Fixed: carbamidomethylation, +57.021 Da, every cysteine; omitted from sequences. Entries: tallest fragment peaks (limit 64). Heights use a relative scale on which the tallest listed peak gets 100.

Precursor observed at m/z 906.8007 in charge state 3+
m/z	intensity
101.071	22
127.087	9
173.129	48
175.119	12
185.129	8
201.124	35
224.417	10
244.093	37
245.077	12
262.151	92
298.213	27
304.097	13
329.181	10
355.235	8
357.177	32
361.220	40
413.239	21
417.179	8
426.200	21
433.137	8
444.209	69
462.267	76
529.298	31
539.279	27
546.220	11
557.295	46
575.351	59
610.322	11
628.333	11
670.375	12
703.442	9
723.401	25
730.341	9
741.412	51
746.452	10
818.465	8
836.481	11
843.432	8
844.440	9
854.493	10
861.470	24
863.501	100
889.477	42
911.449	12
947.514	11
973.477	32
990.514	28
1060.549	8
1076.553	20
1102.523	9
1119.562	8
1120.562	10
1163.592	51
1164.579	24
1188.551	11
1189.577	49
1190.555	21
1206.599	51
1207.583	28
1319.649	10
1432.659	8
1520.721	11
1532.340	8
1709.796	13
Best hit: SLQDIIAILGMDELSEEDK(carb)LTVSR [highly likely, 90%]
Mods: carbamylation on K19
Calculated monoisotopic mass: 2717.3793 Da
Intensity explained: 68%
Bonds covered: 17 of 23
Protein: ATP synthase subunit beta (A0A481SN44)
Protein positions: 258-281
Fragment matches:
| m/z | ion |
|---|---|
| 101.07 | imm. Q |
| 173.13 | a2 |
| 175.12 | y1 |
| 185.13 | int IA |
| 201.12 | b2 |
| 244.09 | int QD |
| 245.08 | int DE |
| 262.15 | y2 |
| 298.21 | int IIA |
| 304.10 | int GMD |
| 329.18 | b3 |
| 355.24 | int AILG |
| 357.18 | int LQD |
| 361.22 | y3 |
| 413.24 | int DIIA |
| 417.18 | int LGMD |
| 426.20 | b4-H2O |
| 433.14 | int GMDE |
| 444.21 | b4 |
| 462.27 | y4 |
| 529.30 | a5 |
| 539.28 | b5-H2O |
| 557.30 | b5 |
| 575.35 | y5 |
| 670.38 | b6 |
| 723.40 | b7-H2O |
| 741.41 | b7 |
| 746.45 | y6 |
| 836.48 | b8-H2O |
| 854.49 | b8 |
| 861.47 | y7 |
| 990.51 | y8 |
| 1102.52 | y9-NH3 |
| 1119.56 | y9 |
| 1120.56 | b20-NH3++ |
| 1189.58 | y10-NH3 |
| 1206.60 | y10 |

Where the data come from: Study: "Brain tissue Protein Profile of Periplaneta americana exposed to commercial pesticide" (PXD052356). The biological material was derived from Periplaneta americana. Recorded for this sample: material: brain tissue; treatment: commercial pesticide (Laxman Rekha). Proteins were proteolysed with trypsin. Instrument: Q Exactive; fragmentation: HCD.